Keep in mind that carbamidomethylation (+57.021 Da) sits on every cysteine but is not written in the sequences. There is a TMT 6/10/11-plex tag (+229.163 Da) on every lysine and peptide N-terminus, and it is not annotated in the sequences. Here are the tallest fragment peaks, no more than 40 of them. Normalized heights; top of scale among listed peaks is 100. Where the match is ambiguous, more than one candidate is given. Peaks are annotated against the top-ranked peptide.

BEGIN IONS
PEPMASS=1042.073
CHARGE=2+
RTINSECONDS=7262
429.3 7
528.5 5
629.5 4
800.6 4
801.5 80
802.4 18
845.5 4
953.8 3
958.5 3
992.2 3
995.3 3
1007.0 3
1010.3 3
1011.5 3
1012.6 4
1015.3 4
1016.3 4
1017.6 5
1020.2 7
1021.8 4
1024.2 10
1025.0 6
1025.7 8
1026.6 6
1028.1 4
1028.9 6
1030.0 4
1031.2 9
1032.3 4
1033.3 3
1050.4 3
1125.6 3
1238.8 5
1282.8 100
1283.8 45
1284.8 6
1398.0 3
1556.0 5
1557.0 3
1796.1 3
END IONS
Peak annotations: b2 at 429.3, b3 at 528.5, b4 at 629.5, b6 at 801.5, b6 isotope at 802.4, y6 at 845.5, y7 at 958.5, b9 at 1026.6, b10 at 1125.6, b11 at 1238.8, y11 at 1282.8, y11 isotope at 1283.8, y12 at 1398.0, y14 at 1556.0, y14 isotope at 1557.0, b15 at 1796.1
Candidate: AQVTGDPGAVLWLEEIR
ID confidence: secure, 99%
Explained intensity: 73%; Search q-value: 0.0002; From protein: Ras GTPase-activating-like protein IQGAP3 (IQGAP3, Q86VI3); Observed mass: 2082.131 Da; Order not fixed by the main ion series: A1-Q2, P7-A9, W12-E15, I16-R17

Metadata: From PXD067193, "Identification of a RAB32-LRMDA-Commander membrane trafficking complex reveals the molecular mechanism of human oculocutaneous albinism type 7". Source species: Homo sapiens. Sample conditions: material: GFP-trap pulldown from cultured cells; treatment: GFP-trap pull-down; method: TMT 10plex, high-pH fractionated, SPS-MS3, Proteome Discoverer result file. Protein cleavage by trypsin. Fragmentation was done with CID. The fragment scans are low resolution (about ±0.5 m/z).